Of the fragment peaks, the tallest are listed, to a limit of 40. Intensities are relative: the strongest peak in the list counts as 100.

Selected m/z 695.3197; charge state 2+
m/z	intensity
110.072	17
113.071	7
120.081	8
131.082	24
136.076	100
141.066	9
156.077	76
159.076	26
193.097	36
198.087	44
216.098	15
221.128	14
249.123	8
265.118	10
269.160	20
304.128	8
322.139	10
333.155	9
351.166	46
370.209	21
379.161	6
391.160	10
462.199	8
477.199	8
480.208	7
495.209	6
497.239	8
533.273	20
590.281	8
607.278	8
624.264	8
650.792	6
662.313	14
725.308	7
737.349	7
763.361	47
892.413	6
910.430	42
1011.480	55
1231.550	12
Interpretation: ASGYTFTEYTIH [99%]
Modifications: none; Molecular formula: C64H88N14O21; Theoretical neutral mass: 1388.6248 Da; Mass error: +0.0 ppm; Cleavages seen: 10 of 11; Observed mass: 1388.625 Da; Peptide ends: one end was not made by the enzyme
Peak assignments: 110.072: Imm-H; 120.081: Imm-F; 131.082: a2; 136.076: Imm-Y; 141.066: b2-H2O; 156.077: y1; 159.076: b2; 198.087: b3-H2O; 216.098: b3; 221.128: internal-TF-CO; 249.123: internal-TF; 265.118: internal-YT; 269.160: y2; 304.128: internal-GYT-H2O; 322.139: internal-GYT; 351.166: a4; 370.209: y3; 379.161: b4; 462.199: b5-H2O; 480.208: b5; 495.209: internal-TEYT; 497.239: y8-H2O(2+); 533.273: y4; 607.278: y10-H2O(2+); 650.792: y11-H2O(2+); 662.313: y5; 763.361: y6; 892.413: y7-H2O; 910.430: y7; 1011.480: y8; 1231.550: y10

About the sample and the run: Organism: Mus musculus. Recorded for this sample: material: brain. Digestion was done with trypsin. The spectra were recorded on Q Exactive.